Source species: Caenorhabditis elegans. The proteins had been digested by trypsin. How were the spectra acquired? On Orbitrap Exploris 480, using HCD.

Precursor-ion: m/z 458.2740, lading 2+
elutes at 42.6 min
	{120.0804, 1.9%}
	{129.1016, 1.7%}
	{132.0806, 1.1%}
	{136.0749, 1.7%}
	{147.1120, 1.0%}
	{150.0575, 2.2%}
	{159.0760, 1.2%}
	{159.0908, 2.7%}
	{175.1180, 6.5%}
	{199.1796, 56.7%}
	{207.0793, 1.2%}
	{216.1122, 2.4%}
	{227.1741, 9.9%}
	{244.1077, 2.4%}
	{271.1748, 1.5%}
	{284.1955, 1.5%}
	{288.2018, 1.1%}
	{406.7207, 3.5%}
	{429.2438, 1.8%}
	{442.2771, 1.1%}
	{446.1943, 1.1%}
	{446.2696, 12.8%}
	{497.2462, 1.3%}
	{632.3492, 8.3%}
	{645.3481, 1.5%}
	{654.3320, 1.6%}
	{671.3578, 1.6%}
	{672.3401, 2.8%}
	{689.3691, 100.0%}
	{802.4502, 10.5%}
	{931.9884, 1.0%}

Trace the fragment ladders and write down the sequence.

Precursor m/z = 458.2740, charge = 2+, neutral mass = 914.533 Da.

y ladder, read from the C-terminal end, beginning with water plus a proton (19.018):
y1 175.1180: +156.1002 = R
y2 288.2018: +113.0838 = L/I
y4 446.2696: +158.0678 = a gap that could be A + S, or G + T
y5 632.3492: +186.0796 = W
y6 689.3691: +57.0199 = G
y7 802.4502: +113.0811 = L/I
Last y -> MH+ (whole peptide): 113.09 = L/I

Reading the b ions from the N-terminus, with a proton (1.007) as the start:
b2 227.1741: +226.1668 = possibly L/I + L/I
b3 284.1955: +57.0214 = G

Putting the steps together: LLGW<158.0678>LR. This is not a full sequence. Any L could be I.

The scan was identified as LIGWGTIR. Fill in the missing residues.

Gap 158.0678 -> GT (158.069)
Peptide mass: 914.534 Da (calculated).

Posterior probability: 0.99
Peaks accounted for: 175.1180 y1, 288.2018 y2, 446.2696 y4, 632.3492 y5, 689.3691 y6, 802.4502 y7, 227.1741 b2, 284.1955 b3, 271.1748 y2-NH3, 429.2438 y4-NH3, 671.3578 y6-H2O, 672.3401 y6-NH3, 199.1796 a2, 159.0760 int GT, 216.1122 int GW-CO, 244.1077 int GW, 159.0908 imm(W)